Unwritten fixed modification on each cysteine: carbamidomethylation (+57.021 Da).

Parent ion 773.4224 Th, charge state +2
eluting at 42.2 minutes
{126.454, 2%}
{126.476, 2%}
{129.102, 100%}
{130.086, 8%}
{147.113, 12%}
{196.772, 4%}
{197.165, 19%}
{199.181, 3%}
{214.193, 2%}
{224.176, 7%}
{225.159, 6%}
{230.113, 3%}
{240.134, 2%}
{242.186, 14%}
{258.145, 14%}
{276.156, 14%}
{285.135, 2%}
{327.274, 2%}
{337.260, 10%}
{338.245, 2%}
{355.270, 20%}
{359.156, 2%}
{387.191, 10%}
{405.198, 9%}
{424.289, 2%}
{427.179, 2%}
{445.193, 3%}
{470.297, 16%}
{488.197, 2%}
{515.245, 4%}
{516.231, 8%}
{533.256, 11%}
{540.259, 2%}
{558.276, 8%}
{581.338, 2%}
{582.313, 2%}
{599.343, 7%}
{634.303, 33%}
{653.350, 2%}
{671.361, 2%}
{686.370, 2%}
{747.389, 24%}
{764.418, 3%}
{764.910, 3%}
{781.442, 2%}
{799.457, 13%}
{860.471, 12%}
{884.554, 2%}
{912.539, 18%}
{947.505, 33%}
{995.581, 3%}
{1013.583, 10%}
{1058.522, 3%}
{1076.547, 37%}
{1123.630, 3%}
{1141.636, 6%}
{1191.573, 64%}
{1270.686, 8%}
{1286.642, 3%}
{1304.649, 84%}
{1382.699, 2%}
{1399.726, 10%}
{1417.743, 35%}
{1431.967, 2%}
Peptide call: KLIDESLLTQEEK
Certainty: 99%
Lower-ranked matches: n/a
Matched intensity: 92% | Cleavages seen: 12 of 12 | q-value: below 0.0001 | Protein's organism: Sordaria macrospora
Identified fragments: 129.102 y1-H2O, 1304.649 y11, 1191.573 y10, 1076.547 y9, 1417.743 y12, 634.303 y5, 947.505 y8, 747.389 y6, 355.270 b3, 912.539 b8, 470.297 b4, 258.145 y2-H2O, 276.156 y2, 242.186 b2, 799.457 b7, 860.471 y7, 147.113 y1, 533.256 y4, 337.260 b3-H2O, 1013.583 b9, 387.191 y3-H2O, 1399.726 b12, 405.198 y3, 1270.686 b11, 130.086 y1-NH3, 516.231 y4-NH3, 224.176 b2-H2O, 599.343 b5, 1141.636 b10, 225.159 b2-NH3, 515.245 y4-H2O, 1286.642 y11-H2O, 764.910 parent-NH3^2+, 764.418 parent-H2O^2+, 995.581 b9-H2O, 445.193 int. IDES, 1123.630 b10-H2O, 230.113 int. TQ, 338.245 b3-NH3, 327.274 a3, 359.156 int. TQE, 686.370 b6, 214.193 a2, 1382.699 b12-NH3, 781.442 b7-H2O, 582.313 b5-NH3, 488.197 int. TQEE

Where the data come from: Organism of origin: Sordaria macrospora. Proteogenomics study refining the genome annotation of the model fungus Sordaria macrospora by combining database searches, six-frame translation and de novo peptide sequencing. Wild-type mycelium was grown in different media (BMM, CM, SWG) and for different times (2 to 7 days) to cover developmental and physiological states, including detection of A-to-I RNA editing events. Recorded for this sample: strain: R19027 (wild type); genotype: wild type; genome: PRJNA391581; material: mycelium; time: 7 days; medium: BMM liquid medium; method: trypsin digestion, pH 8. The proteins underwent trypsin digestion.